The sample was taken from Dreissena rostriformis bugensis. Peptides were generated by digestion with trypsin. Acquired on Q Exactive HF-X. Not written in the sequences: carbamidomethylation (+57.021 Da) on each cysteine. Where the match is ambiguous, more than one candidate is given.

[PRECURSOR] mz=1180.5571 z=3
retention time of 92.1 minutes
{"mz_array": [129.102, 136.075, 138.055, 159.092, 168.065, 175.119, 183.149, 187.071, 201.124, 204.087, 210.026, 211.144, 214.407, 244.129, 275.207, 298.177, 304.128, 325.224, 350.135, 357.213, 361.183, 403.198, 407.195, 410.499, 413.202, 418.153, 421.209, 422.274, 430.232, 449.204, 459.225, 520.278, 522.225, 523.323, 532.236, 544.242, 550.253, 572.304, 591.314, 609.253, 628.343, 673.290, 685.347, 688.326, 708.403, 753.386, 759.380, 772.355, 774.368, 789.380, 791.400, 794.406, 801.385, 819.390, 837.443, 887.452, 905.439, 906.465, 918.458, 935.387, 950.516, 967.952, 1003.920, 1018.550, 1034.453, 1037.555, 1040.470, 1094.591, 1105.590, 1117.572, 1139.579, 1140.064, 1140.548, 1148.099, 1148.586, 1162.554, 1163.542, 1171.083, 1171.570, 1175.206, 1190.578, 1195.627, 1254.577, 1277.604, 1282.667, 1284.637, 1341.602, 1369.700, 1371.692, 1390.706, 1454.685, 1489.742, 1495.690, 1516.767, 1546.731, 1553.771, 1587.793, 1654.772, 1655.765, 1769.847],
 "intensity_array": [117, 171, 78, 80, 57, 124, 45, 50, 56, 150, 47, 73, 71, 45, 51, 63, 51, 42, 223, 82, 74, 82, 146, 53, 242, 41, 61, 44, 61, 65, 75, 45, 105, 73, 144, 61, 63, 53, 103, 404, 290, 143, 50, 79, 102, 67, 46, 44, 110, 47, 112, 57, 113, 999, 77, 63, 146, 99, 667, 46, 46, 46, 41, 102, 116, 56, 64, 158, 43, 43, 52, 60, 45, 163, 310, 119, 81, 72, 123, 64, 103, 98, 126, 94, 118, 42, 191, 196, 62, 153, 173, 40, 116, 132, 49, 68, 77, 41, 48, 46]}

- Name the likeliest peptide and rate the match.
  EGYVTPVKDQGQCGSCWAFSSTGSLEGQTFKK
How sure: 90%

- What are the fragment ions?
  129.102: y1-H2O, 136.075: Imm-Y, 159.092: Imm-W, 187.071: b2, 275.207: y2, 298.177: internal-VTP, 325.224: internal-PVK, 350.135: b3, 418.153: internal-CWA, 421.209: a4, 422.274: y3, 449.204: b4, 523.323: y4, 532.236: b5-H2O, 550.253: b5, 685.347: y13²⁺, 708.403: y6, 794.406: y15²⁺, 837.443: y7, 887.452: y16²⁺, 950.516: y8, 1003.920: b18-NH3²⁺, 1037.555: y9, 1094.591: y10, 1117.572: b10, 1195.627: y11, 1282.667: y12, 1284.637: b12-H2O, 1369.700: y13, 1495.690: y27²⁺, 1516.767: y14, 1587.793: y15

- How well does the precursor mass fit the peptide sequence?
  The expected m/z is 1180.5450, making the error +10.2 ppm.

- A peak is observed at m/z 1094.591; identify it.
  m/z 1094.591 corresponds to y10, i.e. the last 10 residues (GSLEGQTFKK), charge 1+.

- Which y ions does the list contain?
  y2, y3, y4, y6, y7, y8, y9, y10, y11, y12, y13, y14, y15, y16 and y27.

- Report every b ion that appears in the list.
  b2, b3, b4, b5 and b10.